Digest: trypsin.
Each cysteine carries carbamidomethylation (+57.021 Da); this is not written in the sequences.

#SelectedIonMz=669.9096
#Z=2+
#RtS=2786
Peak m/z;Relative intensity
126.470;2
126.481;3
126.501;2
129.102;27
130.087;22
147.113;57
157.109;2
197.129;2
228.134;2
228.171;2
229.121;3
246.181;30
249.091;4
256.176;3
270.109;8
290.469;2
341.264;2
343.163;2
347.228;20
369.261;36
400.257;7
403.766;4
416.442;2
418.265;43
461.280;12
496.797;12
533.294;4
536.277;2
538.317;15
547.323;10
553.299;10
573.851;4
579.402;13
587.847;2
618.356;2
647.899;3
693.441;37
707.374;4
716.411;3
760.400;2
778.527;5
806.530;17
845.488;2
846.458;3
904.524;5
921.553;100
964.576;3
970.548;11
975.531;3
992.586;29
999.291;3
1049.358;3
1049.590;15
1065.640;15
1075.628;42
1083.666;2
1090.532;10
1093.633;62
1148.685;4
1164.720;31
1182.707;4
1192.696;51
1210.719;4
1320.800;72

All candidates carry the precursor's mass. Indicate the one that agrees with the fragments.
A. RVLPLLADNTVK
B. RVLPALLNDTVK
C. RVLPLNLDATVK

Choice C, RVLPLNLDATVK.

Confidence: 0.99
Marked peaks:
mz,ion
921.553,b8
1093.633,b10
147.113,y1
1192.696,b11
418.265,y4
1075.628,b10-H2O
693.441,b6
369.261,b3
246.181,y2
992.586,b9
129.102,y1-H2O
130.087,y1-NH3
347.228,y3
806.530,b7
538.317,b10-H2O²⁺
1065.640,y10-H2O
579.402,b5
496.797,b9²⁺
461.280,b8²⁺
970.548,y9
547.323,b10²⁺
553.299,int PLNLD
400.257,y4-H2O
904.524,b8-NH3
778.527,a7
533.294,y5
403.766,b7²⁺
1182.707,y11
256.176,b2
587.847,b11-H2O²⁺
341.264,a3
228.171,y2-H2O
228.134,int LN
343.163,int NLD